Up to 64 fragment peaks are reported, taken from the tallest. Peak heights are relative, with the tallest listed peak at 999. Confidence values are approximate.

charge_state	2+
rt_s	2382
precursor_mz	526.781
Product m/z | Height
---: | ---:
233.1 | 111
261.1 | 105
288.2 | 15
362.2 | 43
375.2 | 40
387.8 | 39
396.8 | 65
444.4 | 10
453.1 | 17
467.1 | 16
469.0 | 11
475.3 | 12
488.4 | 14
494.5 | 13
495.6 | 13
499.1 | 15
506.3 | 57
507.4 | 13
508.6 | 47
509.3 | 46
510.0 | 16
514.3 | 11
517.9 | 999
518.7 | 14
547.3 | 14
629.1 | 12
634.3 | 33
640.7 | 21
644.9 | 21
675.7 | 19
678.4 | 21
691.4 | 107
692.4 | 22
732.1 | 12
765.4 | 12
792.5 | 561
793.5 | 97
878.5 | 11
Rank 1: FLTGQMSIR
Confidence in the match: high, 99%
Calculated mass: 1051.5485 Da; Backbone bonds with an ion: 7 of 8; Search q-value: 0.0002; Measured neutral mass: 1051.547 Da; Residues the ladder does not order: F1-L2
Explained peaks:
- 233.1: a2
- 261.1: b2
- 288.2: y2
- 362.2: b3
- 375.2: y3
- 387.8: y7-H2O++
- 396.8: y7++
- 506.3: y4
- 507.4: y4 13C
- 517.9: p-H2O++
- 634.3: y5
- 678.4: b6
- 691.4: y6
- 692.4: y6 13C
- 765.4: b7
- 792.5: y7
- 793.5: y7 13C
- 878.5: b8

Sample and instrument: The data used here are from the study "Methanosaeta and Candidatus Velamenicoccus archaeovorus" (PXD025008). Sample conditions: run type: fraction series; organism: Methanosaeta and Candidatus Velamenicoccus archaeovorus (enrichment culture); material: cells; medium: methanogenic medium with limonene as carbon source; extract: 10 000 S pellet (10kS cells); fraction: gel slice 01. The protein sample was treated with trypsin for digestion. Acquisition: CID on LTQ Orbitrap Velos. Low-resolution MS/MS; allow 0.5 m/z on fragment masses.